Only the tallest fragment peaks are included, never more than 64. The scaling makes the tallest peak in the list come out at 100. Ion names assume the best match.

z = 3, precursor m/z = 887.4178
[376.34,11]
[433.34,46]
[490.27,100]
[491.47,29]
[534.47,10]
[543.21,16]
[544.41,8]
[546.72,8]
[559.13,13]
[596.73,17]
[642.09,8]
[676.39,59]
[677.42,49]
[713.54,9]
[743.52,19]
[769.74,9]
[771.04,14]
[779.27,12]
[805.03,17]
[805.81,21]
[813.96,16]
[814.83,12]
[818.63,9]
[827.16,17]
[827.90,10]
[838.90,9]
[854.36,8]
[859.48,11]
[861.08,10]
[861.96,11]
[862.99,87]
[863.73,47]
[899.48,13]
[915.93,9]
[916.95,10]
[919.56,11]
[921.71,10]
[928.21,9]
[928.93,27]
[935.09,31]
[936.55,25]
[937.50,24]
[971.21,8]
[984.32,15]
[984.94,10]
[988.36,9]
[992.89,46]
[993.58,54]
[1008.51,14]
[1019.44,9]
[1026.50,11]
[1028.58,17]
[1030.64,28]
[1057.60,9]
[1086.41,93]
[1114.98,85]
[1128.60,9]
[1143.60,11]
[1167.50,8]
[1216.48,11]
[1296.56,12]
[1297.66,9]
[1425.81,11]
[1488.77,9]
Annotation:
376.34,y1 +K(+229.16)
433.34,y2 +G
490.27,y3 +G
676.39,y4 +W
936.55,y6 +ME
915.93,y14 2+
543.21,b3 +(+229.16)-SPE
743.52,b5 +SL
1296.56,b10
1425.81,b11 +E
713.54,b11 2+
771.04,b12 2+ +D
862.99,b14 2+ +LA
992.89,b16 2+ +ME
1086.41,b17 2+ +W
899.48,b7-H3PO4
813.96,b14-H3PO4 2+
919.56,b15-H2O 2+ or y6-NH3
491.47,y3 M+1
1297.66,b10 M+1
First choice: (+229.16)-SPESLSS(+79.97)PAMEDLAMEWGGK(+229.16) (80%); (+229.16)-SPESLS(+79.97)SPAMEDLAMEWGGK(+229.16) (15%)
The fragments leave the site open.
From protein: Microtubule-associated protein 1A (Map1a, Q9QYR6)
Protein's organism: Mus musculus
Neutral mass: 2659.232 Da

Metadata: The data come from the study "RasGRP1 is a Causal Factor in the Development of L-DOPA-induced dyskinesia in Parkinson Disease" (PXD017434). Sample source (organism): Mus musculus. Striatum lysed in RIPA, acetone precipitated, reduced/alkylated, trypsin digested, TMT labelled and pooled; phosphopeptides enriched with Fe-NTA; nanoLC on PepMap C18 (240 min gradient), Orbitrap Fusion SPS-MS3. Cleavage enzyme: trypsin. The peptide ions were fragmented by CID; the mass spectrometer was Orbitrap Fusion. Fragment tolerance: 0.5 m/z.